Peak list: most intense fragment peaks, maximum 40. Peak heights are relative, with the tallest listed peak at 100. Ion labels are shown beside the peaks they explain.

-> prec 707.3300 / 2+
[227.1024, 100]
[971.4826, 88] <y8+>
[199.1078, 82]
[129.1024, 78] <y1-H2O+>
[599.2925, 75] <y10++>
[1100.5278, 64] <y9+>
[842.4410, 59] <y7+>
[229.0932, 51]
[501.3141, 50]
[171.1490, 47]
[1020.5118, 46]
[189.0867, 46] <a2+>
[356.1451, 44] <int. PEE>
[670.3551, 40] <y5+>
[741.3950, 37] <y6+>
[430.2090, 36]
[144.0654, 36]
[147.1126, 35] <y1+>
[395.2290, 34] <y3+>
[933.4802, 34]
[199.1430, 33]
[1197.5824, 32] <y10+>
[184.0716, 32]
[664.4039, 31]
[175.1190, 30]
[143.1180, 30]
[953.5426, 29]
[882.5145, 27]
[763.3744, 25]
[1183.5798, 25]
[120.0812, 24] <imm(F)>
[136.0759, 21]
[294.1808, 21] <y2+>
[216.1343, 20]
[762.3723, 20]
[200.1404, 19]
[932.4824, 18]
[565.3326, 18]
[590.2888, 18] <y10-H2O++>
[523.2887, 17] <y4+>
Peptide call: DTPEETAFQTFK
Chance of being right: 99%
Molecular formula: C63H92N14O23
Error: -0.4 ppm
Bond coverage: 10 of 11
Neutral mass: 1412.645 Da
Stretches of unproven order: D1-T2

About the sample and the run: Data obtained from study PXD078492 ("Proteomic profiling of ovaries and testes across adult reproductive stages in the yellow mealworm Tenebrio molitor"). The sample analysed here came from Tenebrio molitor. Recorded for this sample: material: ovary; time: 1 days post-eclosion. enzyme=trypsin. MS2 spectra: HCD, acquired on Q Exactive HF.